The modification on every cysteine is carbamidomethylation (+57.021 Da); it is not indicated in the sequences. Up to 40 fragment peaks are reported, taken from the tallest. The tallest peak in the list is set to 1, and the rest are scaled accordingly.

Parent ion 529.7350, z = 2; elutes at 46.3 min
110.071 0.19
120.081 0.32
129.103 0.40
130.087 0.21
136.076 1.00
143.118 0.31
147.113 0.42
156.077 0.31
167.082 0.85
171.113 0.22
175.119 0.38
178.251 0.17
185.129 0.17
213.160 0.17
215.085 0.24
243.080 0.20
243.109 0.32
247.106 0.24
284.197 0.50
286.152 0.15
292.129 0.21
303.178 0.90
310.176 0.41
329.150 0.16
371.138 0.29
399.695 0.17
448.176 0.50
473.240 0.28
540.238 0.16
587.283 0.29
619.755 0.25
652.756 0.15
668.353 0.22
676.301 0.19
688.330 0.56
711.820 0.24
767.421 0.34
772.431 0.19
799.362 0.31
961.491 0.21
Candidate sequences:
- (pyro)-QMQTNYYK, probability 0.99
Elemental formula: C47H67N11O15S; Monoisotopic mass: 1057.4539 Da; Matched intensity: 37%; Cleavages seen: 6 of 7; Protein match: BREX-3 system P-loop-containing protein BrxF (Moth_0637, Q2RKS4); Precursor neutral mass: 1057.455 Da; Order taken from the database: Q1-M2
Identified fragments: y1-H2O at 129.103, y1-NH3 at 130.087, imm Y at 136.076, y1 at 147.113, a2 at 215.085, b2 at 243.080, y2 at 310.176, b3 at 371.138, y6-H2O^2 at 399.695, y3 at 473.240, y4 at 587.283, y5 at 688.330, y6-NH3 at 799.362

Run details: Organism of origin: Moorella thermoacetica ATCC 39073. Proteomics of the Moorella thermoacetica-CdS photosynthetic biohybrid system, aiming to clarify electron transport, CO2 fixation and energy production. Conditions of this sample: strain: ATCC 39073. Proteolysis: trypsin. Measured on Orbitrap Fusion Lumos (HCD).